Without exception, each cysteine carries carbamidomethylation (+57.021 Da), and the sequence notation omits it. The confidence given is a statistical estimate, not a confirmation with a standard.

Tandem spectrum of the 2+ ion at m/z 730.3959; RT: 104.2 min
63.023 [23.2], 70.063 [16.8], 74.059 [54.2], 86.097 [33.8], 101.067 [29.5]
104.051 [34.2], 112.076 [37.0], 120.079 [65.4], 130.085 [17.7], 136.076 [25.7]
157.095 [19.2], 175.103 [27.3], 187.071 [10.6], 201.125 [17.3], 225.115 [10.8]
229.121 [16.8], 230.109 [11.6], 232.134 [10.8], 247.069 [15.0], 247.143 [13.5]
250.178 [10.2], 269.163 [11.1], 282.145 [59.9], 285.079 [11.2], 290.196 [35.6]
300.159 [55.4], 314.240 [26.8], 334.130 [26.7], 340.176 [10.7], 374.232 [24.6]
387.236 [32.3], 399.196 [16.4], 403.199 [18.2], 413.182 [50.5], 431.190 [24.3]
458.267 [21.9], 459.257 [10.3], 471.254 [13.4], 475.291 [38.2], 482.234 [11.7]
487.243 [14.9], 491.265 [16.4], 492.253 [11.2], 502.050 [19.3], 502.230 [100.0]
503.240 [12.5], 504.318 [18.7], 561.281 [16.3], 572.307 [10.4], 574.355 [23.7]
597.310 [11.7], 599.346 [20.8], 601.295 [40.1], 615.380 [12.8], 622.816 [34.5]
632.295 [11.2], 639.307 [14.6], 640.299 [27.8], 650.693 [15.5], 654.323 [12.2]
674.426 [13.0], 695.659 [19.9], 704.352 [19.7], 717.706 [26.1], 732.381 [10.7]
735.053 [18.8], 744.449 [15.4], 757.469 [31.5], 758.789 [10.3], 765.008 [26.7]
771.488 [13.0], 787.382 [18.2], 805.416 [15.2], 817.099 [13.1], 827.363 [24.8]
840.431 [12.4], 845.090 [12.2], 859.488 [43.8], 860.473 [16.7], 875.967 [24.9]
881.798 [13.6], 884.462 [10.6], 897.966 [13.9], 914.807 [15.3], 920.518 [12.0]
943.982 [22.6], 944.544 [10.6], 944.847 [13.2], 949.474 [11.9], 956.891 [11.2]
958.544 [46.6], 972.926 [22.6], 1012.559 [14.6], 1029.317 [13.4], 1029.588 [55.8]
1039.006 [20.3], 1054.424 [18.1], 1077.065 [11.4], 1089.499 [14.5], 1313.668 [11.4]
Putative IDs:
* (fo)-GITMAVDAVVTNLK - fairly confident
Theoretical neutral mass: 1458.7752 Da; Error: +1.4 ppm; Matched intensity: 38%; Bonds covered: 9 of 13; From protein: Chaperonin CPN60-2 (L484_015157, W9SB24)
Annotation:
  74.059 Imm-T
  86.097 Imm-L/I
  104.051 Imm-M
  130.085 y1-NH3
  282.145 b3-H2O
  300.159 b3
  374.232 y3
  403.199 a4
  413.182 b4-H2O
  431.190 b4
  458.267 y4-NH3
  475.291 y4
  502.230 b5
  572.307 y11-NH3^2
  574.355 y5
  601.295 b6
  622.816 y12-NH3^2
  744.449 y7
  859.488 y8
  958.544 y9
  1012.559 y10-NH3
  1029.588 y10
  1313.668 b13

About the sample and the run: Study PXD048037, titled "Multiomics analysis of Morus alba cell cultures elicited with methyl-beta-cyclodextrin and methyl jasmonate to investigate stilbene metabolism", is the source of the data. Taxon: Morus alba. Sample conditions: material: suspension culture cells; extract: total protein, phenol extraction, tryptic digest; time: 72 h. Cleaved with trypsin. How were the spectra acquired? On 6550 iFunnel Q-TOF LC/MS, using CID.